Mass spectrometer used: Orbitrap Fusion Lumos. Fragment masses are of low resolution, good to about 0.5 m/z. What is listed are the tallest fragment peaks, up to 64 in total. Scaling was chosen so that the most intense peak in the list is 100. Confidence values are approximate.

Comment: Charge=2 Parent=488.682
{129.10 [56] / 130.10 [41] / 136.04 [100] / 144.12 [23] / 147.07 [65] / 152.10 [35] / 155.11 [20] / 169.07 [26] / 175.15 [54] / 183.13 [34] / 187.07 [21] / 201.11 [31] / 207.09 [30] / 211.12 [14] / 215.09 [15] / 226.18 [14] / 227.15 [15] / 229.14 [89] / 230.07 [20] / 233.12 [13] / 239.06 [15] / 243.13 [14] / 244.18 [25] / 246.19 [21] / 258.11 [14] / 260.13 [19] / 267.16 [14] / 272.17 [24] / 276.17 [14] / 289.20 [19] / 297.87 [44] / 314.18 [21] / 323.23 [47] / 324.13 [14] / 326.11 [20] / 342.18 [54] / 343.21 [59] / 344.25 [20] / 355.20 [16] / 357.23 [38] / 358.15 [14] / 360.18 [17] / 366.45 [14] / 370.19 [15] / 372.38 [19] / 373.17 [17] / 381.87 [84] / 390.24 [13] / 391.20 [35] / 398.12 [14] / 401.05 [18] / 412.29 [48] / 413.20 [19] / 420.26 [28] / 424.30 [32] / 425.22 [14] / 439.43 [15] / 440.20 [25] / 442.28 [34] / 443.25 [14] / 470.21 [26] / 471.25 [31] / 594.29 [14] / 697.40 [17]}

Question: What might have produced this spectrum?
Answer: EGS(+79.97)LS(+79.97)PAR, 0.99

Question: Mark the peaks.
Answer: y1 (175.15) | y2 (246.19) | y3 (343.21) | y7 2+ (424.30) | b2 (187.07) | y4-H3PO4 (412.29) | b2-H2O (169.07) | a3 (326.11)